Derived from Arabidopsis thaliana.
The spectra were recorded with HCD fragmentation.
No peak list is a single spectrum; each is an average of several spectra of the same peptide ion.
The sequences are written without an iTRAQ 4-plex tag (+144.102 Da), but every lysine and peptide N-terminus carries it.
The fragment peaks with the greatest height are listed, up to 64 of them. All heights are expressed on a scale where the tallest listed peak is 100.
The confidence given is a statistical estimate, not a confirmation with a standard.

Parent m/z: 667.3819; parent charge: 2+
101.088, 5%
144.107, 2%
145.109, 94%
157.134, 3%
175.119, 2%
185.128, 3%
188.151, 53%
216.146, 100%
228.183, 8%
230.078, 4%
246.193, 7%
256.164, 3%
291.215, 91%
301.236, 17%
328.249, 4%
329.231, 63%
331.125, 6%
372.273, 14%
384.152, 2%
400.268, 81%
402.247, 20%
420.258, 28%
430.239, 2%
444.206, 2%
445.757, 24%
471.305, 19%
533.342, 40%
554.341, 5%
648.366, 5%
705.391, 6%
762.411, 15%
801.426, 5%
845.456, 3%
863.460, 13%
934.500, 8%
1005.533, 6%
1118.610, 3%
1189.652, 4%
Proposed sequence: ALAATGGDLEK (confidence 0.99)
Matched intensity: 92%
Species: Arabidopsis thaliana
Annotation:
145.109	tag ion
157.134	LA-CO internal
185.128	LA internal
188.151	a1
216.146	b1
230.078	GGD internal
256.164	LAA internal
291.215	y1
301.236	a2
329.231	b2
331.125	TGGD internal
372.273	a3
400.268	b3
402.247	y2-H2O
420.258	y2
471.305	b4
533.342	y3
554.341	b5-H2O
648.366	y4
705.391	y5
762.411	y6
801.426	b8
845.456	y7-H2O
863.460	y7
934.500	y8
1005.533	y9
1118.610	y10